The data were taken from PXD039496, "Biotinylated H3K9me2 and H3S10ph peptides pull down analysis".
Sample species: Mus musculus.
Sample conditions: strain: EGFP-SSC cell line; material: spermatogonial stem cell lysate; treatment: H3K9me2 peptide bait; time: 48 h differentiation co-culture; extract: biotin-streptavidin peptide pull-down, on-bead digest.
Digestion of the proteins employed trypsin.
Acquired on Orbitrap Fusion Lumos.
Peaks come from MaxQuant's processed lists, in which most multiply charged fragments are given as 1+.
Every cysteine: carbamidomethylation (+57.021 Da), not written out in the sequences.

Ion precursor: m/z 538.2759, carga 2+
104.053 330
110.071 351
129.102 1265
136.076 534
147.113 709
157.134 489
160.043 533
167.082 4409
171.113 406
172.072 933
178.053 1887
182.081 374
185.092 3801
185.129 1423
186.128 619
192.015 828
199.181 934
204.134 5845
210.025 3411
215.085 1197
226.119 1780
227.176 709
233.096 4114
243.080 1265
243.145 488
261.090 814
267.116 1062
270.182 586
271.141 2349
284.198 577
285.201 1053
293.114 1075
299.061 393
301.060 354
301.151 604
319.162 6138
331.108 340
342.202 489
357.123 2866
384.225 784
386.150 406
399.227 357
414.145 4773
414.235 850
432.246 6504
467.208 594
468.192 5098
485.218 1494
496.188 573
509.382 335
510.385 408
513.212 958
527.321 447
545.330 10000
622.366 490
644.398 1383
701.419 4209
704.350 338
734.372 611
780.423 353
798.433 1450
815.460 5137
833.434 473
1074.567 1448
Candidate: EMNGVILDGK 99%
Formula: C45H78N12O16S
Matched intensity: 63%
Cleavages seen: 8 of 9
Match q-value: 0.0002
Precursor neutral mass: 1074.537 Da
Order not shown by the fragments: E1-M2
Fragment ions:
104.053	immonium M
129.102	y1-H2O
147.113	y1
172.072	internal-NG
199.181	internal-IL-CO
204.134	y2
227.176	internal-IL
233.096	a2
243.080	b2-H2O
261.090	b2
270.182	internal-GVI
271.141	internal-NGV
301.151	y3-H2O
319.162	y3
342.202	internal-ILD
357.123	b3-H2O
384.225	internal-NGVI
399.227	y8-H2O++
414.145	b4-H2O
414.235	y4-H2O
432.246	y4
513.212	b5-H2O
527.321	y5-H2O
545.330	y5
644.398	y6
701.419	y7
798.433	y8-NH3
815.460	y8